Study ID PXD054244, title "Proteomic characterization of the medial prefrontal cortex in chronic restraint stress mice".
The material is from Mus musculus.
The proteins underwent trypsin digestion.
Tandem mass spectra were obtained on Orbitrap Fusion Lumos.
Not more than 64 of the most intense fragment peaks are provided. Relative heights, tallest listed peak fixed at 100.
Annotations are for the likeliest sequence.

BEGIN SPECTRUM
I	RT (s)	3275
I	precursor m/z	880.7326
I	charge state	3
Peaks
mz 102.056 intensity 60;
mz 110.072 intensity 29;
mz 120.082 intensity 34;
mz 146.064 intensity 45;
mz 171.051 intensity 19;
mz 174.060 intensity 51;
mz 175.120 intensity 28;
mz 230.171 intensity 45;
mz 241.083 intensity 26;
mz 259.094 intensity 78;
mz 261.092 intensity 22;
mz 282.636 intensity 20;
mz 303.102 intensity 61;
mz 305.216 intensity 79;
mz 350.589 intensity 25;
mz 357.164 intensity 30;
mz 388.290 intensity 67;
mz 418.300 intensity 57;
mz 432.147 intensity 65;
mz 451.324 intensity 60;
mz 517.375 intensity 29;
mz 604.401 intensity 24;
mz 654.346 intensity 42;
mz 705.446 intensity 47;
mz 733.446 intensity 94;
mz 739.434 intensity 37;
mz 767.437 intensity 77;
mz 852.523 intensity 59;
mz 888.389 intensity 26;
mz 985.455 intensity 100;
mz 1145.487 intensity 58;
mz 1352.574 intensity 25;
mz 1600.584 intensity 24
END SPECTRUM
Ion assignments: {"y1 +R": 175.120, "y7": 888.389, "y8 +P": 985.455, "y9 +C[Carbamidomethyl]": 1145.487, "b1 +[Acetyl]-M": 174.060, "b2 +E": 303.102, "b3 +E": 432.147, "a1": 146.064, "imm E": 102.056, "imm F": 120.082, "tag ion": 305.216}
Sequences that fit: {"[Acetyl]-MEEMEEELK[TMTpro]C[Carbamidomethyl]PVC[Carbamidomethyl]GSFYR": 0.90}
Mods: acetylation on the N-terminus, a TMTpro tag on K9, carbamidomethylation on C10 and carbamidomethylation on C13; Monoisotopic mass: 2639.1701 Da; Precursor mass error: +2.2 ppm; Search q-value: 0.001; Protein match: E3 ubiquitin-protein ligase TRIM9 (Trim9, Q8C7M3); Protein positions: 1-18